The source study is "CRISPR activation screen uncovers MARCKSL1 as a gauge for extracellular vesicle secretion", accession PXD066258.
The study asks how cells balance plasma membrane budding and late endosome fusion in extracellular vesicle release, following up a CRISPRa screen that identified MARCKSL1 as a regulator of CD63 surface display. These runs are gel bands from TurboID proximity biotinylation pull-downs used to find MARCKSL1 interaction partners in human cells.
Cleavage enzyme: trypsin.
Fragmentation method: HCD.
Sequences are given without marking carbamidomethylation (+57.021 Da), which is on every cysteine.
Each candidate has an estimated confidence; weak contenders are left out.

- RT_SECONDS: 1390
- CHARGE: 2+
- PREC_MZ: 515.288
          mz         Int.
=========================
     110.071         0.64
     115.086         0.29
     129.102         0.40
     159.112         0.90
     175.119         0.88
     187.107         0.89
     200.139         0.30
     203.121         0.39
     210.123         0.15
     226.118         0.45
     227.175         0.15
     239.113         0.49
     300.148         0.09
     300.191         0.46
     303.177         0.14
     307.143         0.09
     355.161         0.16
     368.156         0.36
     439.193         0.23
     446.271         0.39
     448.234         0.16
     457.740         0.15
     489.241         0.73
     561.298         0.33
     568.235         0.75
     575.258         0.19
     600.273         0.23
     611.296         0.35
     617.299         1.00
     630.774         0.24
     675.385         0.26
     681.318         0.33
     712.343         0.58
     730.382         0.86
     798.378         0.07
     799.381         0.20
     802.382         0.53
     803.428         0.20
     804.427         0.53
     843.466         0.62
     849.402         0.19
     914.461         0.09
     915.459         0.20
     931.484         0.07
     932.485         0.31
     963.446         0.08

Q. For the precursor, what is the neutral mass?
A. The neutral mass is 1028.561 Da, from (m/z − 1.00728) × 2.

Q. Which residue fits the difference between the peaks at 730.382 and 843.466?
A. For a gap of 113.084, the match is leucine or isoleucine (L/I), with residue mass 113.084.

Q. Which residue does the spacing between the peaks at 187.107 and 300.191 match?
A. Measured gap 113.084 versus residue mass 113.084: a match to leucine or isoleucine (L/I).

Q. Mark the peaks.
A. [(175.119, "y1 +R"), (303.177, "y3 +AG"), (489.241, "y5 +GE"), (617.299, "y6 +Q"), (730.382, "y7 +L"), (843.466, "y8 +L"), (187.107, "b2 +SV"), (300.191, "b3 +L"), (600.273, "y6-NH3"), (300.148, "y6-H2O^2"), (159.112, "a2")]

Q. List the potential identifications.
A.
* SVLLQGEAGR (prob. 99%)

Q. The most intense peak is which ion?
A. Peak m/z 617.299 -> y6: the last 6 residues (QGEAGR), charge 1+.

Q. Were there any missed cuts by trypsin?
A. Count: 0.